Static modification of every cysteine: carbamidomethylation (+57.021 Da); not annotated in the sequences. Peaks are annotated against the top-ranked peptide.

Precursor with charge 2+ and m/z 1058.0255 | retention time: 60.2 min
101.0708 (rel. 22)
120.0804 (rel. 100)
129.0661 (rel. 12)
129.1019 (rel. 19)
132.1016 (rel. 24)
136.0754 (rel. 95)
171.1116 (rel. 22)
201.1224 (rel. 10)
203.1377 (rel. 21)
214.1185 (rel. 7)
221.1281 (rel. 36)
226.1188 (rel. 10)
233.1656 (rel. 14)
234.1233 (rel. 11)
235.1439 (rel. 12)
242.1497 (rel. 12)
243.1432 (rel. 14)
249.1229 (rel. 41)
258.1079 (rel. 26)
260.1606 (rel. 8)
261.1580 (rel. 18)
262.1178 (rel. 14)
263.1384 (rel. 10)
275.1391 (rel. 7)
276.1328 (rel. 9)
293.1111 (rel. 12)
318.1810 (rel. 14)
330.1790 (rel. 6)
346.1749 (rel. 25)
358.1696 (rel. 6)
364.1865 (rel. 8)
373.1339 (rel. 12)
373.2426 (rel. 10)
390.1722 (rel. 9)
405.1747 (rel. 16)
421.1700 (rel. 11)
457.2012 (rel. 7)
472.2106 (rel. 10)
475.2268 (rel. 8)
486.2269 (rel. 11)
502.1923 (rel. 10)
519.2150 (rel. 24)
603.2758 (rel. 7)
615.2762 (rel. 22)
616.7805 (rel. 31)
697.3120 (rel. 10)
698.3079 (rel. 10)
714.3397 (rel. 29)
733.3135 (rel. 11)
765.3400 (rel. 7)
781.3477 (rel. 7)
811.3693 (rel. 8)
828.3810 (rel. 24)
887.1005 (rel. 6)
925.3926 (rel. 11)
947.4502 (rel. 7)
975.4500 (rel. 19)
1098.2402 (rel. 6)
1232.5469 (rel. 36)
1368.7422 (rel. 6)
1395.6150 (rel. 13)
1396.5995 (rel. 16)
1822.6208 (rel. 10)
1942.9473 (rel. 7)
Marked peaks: y1 +L at 132.1016, y2 +A at 203.1377, y3 +G at 260.1606, y4 +L at 373.2426, b2 +NK at 243.1432, b3 +D at 358.1696, b4 +Q at 486.2269, b5 +E at 615.2762, b6 +V at 714.3397, b7 +N at 828.3810, b8 +F at 975.4500, b10 +QE at 1232.5469, b10++ at 616.7805, b11 +Y at 1395.6150, b11++ at 698.3079, y3-H2O at 242.1497, b2-NH3 at 226.1188, b6-NH3 at 697.3120, a3 at 330.1790, a8 at 947.4502, int. GA at 129.0661, int. LG at 171.1116, int. VT at 201.1224, int. VN at 214.1185, int. TF-CO at 221.1281, int. FL-CO at 233.1656, int. NF-CO at 234.1233, int. YV-CO at 235.1439, int. TF at 249.1229, int. QE at 258.1079, int. FL at 261.1580, int. NF at 262.1178, int. YV at 263.1384, int. FQ at 276.1328, int. EY at 293.1111, int. FLG at 318.1810, int. YVT-H2O at 346.1749, int. YVT at 364.1865, int. DQE at 373.1339, int. NFQ at 390.1722, int. FQE at 405.1747, int. QEY at 421.1700, int. NFQE at 519.2150, imm. Q at 101.0708, imm. F at 120.0804, imm. Y at 136.0754
Best hit: NKDQEVNFQEYVTFLGAL (99%)
Modifications: none
Chemical formula: C96H143N23O31
Precursor error: +2.1 ppm
Cleavages seen: 13 of 17
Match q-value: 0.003
Protein match: Protein S100-A6 (S100A6, P06703)
Species: Homo sapiens
Specificity: one end was not made by the enzyme

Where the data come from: Species sampled: Homo sapiens. The digest was prepared with trypsin. The measurements used LTQ Orbitrap Velos as the mass spectrometer and HCD for fragmentation.